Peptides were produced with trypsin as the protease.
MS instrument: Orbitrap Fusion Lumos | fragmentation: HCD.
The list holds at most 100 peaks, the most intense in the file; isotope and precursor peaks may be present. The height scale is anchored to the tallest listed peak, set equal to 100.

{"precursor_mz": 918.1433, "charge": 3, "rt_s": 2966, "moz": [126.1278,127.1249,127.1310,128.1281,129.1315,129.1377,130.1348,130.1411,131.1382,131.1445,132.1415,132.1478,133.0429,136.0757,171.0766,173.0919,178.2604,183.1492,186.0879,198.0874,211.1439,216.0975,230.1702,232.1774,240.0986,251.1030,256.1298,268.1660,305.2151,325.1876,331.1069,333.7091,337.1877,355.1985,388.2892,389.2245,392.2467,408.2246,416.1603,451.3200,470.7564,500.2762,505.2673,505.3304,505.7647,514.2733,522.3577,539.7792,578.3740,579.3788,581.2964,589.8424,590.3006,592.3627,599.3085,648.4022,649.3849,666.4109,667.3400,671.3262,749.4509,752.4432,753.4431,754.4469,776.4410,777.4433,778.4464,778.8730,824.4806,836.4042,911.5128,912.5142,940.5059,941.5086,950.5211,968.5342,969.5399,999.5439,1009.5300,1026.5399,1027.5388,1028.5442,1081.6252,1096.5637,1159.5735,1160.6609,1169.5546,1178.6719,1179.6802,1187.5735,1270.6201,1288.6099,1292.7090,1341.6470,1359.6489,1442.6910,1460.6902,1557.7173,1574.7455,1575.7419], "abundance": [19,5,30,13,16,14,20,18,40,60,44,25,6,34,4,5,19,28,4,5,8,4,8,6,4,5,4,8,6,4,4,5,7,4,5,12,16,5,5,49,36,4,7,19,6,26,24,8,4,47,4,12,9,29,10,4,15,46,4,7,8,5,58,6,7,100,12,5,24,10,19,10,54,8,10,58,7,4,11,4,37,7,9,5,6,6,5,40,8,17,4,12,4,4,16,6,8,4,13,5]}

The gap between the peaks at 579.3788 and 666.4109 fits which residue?
The gap amounts to 87.0321; the matching residue is serine (S) at residue mass 87.0320.

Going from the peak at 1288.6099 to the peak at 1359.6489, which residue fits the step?
The separation is 71.0390, consistent with alanine (A) at residue mass 71.0371.

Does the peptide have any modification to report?
Yes, record a TMTpro tag on the N-terminus, carbamidomethylation on C8 and a TMTpro tag on K22.

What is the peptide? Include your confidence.
(tmtpro)-SLSGQYSC(cam)TATNPIGSASSGAK(tmtpro), probability 99%

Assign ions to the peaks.
126.1278: tag reporter, 127.1249: tag reporter, 127.1310: tag reporter, 128.1281: tag reporter, 129.1315: tag reporter, 129.1377: tag reporter, 130.1348: tag reporter, 130.1411: tag reporter, 131.1382: tag reporter, 131.1445: tag reporter, 132.1415: tag reporter, 132.1478: tag reporter, 133.0429: immonium C(cam), 136.0757: immonium Y, 173.0919: TA internal, 183.1492: PI-CO internal, 186.0879: GQ internal, 198.0874: TN-H2O internal, 211.1439: PI internal, 216.0975: TN internal, 251.1030: YS internal, 268.1660: PIG internal, 305.2151: cleaved tag, 325.1876: NPI internal, 333.7091: y4^2, 355.1985: PIGS internal, 392.2467: b1, 451.3200: y1, 505.3304: b2, 522.3577: y2, 579.3788: y3, 589.8424: y10^2, 592.3627: b3, 648.4022: y4-H2O, 649.3849: b4, 666.4109: y4, 749.4509: a5, 753.4431: y5, 754.4469: y5 iso1, 777.4433: b5, 778.4464: b5 iso1, 824.4806: y6, 911.5128: y7, 912.5142: a6, 940.5059: b6, 941.5086: b6 iso1, 950.5211: y8-H2O, 968.5342: y8, 969.5399: y8 iso1, 999.5439: a7, 1009.5300: b7-H2O, 1027.5388: b7, 1028.5442: b7 iso1, 1081.6252: y9, 1159.5735: a8, 1160.6609: y10-H2O, 1169.5546: b8-H2O, 1178.6719: y10, 1179.6802: y10 iso1, 1187.5735: b8, 1288.6099: b9, 1292.7090: y11, 1341.6470: b10-H2O, 1359.6489: b10, 1442.6910: b11-H2O, 1460.6902: b11, 1557.7173: b12-NH3, 1574.7455: b12, 1575.7419: b12 iso1

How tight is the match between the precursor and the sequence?
Referenced to the computed m/z of 918.1404, the error is +3.1 ppm.

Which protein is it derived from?
Titin (Ttn, A2ASS6), residues 9010 to 9031.

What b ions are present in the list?
b1, b2, b3, b4, b5, b6, b7, b8, b9, b10, b11 and b12.

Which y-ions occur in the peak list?
y1, y2, y3, y4, y5, y6, y7, y8, y9, y10 and y11.